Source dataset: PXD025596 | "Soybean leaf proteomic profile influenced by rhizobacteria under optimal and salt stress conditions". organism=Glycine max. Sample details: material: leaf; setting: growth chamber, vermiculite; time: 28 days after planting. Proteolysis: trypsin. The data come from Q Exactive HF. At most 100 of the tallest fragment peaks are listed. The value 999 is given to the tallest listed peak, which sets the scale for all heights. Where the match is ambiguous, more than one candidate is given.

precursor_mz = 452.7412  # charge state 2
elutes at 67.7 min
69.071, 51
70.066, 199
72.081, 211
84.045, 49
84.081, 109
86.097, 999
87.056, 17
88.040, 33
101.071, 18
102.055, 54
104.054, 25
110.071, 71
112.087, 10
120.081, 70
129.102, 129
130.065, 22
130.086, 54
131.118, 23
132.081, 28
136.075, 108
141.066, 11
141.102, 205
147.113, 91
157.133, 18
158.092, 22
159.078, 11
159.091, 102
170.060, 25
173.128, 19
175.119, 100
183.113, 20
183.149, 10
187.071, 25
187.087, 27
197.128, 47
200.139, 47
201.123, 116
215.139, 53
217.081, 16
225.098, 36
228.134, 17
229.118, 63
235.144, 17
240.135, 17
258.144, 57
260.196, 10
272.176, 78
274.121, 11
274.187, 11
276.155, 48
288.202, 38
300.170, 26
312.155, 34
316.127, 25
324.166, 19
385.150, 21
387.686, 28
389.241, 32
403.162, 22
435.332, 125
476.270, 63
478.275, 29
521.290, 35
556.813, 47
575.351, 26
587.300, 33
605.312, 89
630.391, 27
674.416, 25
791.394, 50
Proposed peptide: IWESLEK
Reliability: 90%
Also possible: IWEISEK (5%)
More than one peptide fits the precursor and some of the fragments.
PTMs: none | Formula: C42H65N9O13 | Calculated mass: 903.4702 Da | Share of listed intensity explained: 48% | Bond coverage: 6 of 6 | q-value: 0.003 | Measured neutral mass: 903.468 Da | Order not shown by the fragments: none
Ion assignments (first sequence): 147.113 y1; 276.155 y2; 389.241 y3; 476.270 y4; 605.312 y5; 791.394 y6; 300.170 b2; 129.102 y1-H2O; 130.086 y1-NH3; 258.144 y2-H2O; 587.300 y5-H2O; 387.686 y6-NH3^2+; 272.176 a2; 385.150 int(WES-H2O); 403.162 int(WES); 84.045 Imm-E-H2O; 84.081 Imm-K-NH3; 86.097 Imm-L/I; 102.055 Imm-E; 159.091 Imm-W